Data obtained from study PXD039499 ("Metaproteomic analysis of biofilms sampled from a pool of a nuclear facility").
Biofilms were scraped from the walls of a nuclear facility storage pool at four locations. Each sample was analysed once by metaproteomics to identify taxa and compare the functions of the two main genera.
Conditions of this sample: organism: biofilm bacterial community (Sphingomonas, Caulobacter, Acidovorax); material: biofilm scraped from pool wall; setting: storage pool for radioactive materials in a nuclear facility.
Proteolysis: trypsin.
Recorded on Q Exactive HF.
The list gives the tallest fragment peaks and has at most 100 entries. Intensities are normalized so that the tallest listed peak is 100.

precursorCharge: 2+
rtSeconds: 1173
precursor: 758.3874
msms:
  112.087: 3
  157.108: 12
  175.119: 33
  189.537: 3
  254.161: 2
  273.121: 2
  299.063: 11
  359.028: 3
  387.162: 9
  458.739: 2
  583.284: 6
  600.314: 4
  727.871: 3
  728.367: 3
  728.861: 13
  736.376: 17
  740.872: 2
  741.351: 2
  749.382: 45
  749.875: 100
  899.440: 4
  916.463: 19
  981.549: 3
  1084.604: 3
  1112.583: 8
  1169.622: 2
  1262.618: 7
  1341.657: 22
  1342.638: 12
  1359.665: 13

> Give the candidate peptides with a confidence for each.
1. RPGQTTFQPVGGDR (99%)

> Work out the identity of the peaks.
  112.087 imm R-NH3
  157.108 y1-H2O
  175.119 y1
  254.161 b2
  273.121 y2-NH3
  387.162 y4-NH3
  458.739 b8++
  583.284 y6-NH3
  600.314 y6
  728.367 y7
  749.382 parent-H2O++
  749.875 parent-NH3++
  899.440 b8-NH3
  916.463 b8
  1112.583 b10
  1169.622 b11
  1262.618 y12
  1341.657 b13
  1342.638 y13-NH3
  1359.665 y13